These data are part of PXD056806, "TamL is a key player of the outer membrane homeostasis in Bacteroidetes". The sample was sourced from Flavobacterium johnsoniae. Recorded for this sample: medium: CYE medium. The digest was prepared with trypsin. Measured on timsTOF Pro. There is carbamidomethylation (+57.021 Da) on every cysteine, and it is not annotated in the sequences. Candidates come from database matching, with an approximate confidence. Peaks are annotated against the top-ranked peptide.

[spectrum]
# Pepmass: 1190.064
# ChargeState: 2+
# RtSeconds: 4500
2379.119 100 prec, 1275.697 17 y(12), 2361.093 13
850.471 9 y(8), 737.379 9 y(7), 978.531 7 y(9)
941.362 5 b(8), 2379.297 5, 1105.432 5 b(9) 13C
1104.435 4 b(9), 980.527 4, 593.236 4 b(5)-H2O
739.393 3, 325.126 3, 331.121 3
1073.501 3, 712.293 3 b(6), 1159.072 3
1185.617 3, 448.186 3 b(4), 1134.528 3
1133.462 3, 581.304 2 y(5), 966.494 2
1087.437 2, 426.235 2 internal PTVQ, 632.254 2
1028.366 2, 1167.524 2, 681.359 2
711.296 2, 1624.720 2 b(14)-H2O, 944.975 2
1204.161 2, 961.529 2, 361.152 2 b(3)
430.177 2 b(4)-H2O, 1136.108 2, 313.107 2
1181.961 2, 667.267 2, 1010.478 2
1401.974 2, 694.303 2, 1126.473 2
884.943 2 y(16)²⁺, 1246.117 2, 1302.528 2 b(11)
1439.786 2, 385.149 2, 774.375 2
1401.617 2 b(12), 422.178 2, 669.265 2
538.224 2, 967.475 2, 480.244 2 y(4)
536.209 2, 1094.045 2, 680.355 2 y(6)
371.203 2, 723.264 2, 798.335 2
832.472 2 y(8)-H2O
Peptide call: SSWSYTNDYPTVQLGVTDFAK
P(correct): 0.99
Modified residues: none | Monoisotopic mass: 2378.1067 Da | Explained intensity: 64% | Bond coverage: 13 of 20 | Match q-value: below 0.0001 | Precursor neutral mass: 2378.113 Da